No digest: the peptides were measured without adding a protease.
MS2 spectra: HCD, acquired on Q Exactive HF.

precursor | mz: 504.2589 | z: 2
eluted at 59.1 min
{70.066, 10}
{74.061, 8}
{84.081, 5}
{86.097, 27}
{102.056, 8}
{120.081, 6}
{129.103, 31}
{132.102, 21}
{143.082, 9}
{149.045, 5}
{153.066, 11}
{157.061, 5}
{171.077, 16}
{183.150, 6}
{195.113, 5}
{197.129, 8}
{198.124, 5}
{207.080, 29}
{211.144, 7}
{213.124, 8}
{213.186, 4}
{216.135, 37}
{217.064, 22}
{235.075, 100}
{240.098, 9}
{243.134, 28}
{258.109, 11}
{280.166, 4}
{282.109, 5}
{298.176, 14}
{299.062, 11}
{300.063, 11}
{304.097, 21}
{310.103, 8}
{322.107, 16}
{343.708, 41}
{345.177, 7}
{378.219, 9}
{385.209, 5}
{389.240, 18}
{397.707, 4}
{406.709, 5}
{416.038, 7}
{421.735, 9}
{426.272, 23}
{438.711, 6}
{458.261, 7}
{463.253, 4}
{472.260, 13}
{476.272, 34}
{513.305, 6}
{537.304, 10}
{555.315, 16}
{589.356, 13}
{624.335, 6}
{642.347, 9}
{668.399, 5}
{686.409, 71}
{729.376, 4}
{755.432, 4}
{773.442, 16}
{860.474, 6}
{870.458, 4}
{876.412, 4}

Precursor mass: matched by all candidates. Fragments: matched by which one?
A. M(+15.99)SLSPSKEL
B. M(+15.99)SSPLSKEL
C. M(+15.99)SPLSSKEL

Option B: M(+15.99)SSPLSKEL. Matched ions (b and y): 8 for A, 12 for B and 8 for C.

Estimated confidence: firm
Matched peaks: 132.10 = y1+ +L | 389.24 = y3+ +KE | 476.27 = y4+ +S | 589.36 = y5+ +L | 686.41 = y6+ +P | 343.71 = y6++ | 773.44 = y7+ +S | 860.47 = y8+ +S | 235.08 = b2+ +M(+15.99)S | 322.11 = b3+ +S | 876.41 = b8+ | 438.71 = b8++ | 243.13 = y2-H2O+ | 458.26 = y4-H2O+ | 668.40 = y6-H2O+ | 755.43 = y7-H2O+ | 378.22 = y7-H2O++ | 421.74 = y8-H2O++ | 171.08 = b2-CH4SO+ | 217.06 = b2-H2O+ | 258.11 = b3-CH4SO+ | 304.10 = b3-H2O+ | 207.08 = a2+ | 472.26 = precursor-CH4SO++ | 183.15 = int PL-CO | 198.12 = int SK-H2O | 211.14 = int PL | 216.14 = int SK | 280.17 = int SPL-H2O | 298.18 = int SPL | 345.18 = int SKE | 385.21 = int SSPL | 426.27 = int PLSK | 555.32 = int PLSKE | 70.07 = immonium P | 84.08 = immonium K-NH3 | 86.10 = immonium L/I | 102.06 = immonium E